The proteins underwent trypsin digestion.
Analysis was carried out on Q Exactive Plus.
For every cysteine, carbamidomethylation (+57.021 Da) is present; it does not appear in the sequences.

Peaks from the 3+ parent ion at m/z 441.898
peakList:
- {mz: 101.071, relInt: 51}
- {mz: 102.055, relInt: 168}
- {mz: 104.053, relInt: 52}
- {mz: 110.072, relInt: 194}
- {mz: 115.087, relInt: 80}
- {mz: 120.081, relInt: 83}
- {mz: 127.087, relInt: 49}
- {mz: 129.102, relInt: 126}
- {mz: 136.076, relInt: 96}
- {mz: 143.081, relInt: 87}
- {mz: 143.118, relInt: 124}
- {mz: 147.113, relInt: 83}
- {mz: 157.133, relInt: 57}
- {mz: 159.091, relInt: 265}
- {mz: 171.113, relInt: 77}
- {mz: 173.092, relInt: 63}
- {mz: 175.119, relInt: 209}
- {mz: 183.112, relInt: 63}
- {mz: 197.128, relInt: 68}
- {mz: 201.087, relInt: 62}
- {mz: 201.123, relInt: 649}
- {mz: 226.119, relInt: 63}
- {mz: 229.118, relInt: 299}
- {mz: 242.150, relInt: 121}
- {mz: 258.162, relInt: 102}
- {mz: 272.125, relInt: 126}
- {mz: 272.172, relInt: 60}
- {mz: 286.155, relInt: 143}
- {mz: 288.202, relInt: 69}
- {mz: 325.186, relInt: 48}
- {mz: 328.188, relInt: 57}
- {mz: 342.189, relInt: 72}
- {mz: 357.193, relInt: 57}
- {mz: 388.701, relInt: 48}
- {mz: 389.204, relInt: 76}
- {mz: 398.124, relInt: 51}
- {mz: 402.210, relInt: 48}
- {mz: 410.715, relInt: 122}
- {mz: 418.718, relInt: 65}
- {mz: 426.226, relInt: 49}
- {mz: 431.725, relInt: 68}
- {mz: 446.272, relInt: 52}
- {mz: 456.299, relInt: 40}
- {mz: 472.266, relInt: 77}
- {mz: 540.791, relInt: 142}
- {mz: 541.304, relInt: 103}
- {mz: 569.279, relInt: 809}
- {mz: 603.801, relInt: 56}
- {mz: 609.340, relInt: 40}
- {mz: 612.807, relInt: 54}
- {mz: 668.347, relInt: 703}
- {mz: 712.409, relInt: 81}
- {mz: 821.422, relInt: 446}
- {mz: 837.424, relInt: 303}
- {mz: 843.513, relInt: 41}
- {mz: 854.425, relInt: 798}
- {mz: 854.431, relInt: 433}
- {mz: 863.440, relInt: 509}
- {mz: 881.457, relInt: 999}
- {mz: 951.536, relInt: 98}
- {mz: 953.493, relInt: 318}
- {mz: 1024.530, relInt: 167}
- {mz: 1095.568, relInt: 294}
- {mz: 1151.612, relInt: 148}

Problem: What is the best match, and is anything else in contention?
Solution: VEAAVWVHQER [secure]

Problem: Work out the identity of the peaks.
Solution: y4 569.279, y6 854.425, y5 668.347, a2 201.123, y7 953.493, b2 229.118, y9 1095.568, imm W 159.091, y1 175.119, imm H 110.072, imm E 102.055, y8 1024.530, int VW 286.155, int EAA 272.125, int AV-CO 143.118, int AAV 242.150, int VW-CO 258.162, int AA 143.081, int AA-CO 115.087, int AV 171.113, int EA-CO 173.092, int EA 201.087, int AVW 357.193, y10-H2O²⁺ 603.801, y10²⁺ 612.807, imm Q 101.071